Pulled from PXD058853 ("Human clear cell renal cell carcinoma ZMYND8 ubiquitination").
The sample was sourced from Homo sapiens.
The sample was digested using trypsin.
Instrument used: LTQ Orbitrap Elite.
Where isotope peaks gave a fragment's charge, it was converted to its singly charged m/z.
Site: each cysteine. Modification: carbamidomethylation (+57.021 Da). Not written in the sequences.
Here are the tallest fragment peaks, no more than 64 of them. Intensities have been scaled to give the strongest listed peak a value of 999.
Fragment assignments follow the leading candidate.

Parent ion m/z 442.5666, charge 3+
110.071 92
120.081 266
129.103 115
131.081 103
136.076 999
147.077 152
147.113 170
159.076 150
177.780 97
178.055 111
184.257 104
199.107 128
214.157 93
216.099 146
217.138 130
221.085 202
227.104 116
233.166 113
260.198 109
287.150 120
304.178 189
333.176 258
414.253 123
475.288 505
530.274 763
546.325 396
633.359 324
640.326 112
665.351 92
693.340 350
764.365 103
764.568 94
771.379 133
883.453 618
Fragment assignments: imm F at 120.081; y1-H2O at 129.103; internal SA-CO at 131.081; imm Y at 136.076; y1 at 147.113; internal SA at 159.076; internal PE-CO at 199.107; internal SQ at 216.099; internal PE at 227.104; y2 at 260.198; b2-NH3 at 287.150; b2 at 304.178; y4 at 475.288; b4 at 530.274; y5 at 546.325; y6 at 633.359; b5 at 693.340
Likeliest peptide: FRPEYSASQLK (high, 99%)
PTMs: none | Elemental formula: C60H92N16O18 | Share of listed intensity explained: 65% | Cleavages seen: 7 of 10 | Protein: Poly [ADP-ribose] polymerase 1 (PARP1, P09874) | Protein positions: 172-182 | Protein's organism: Homo sapiens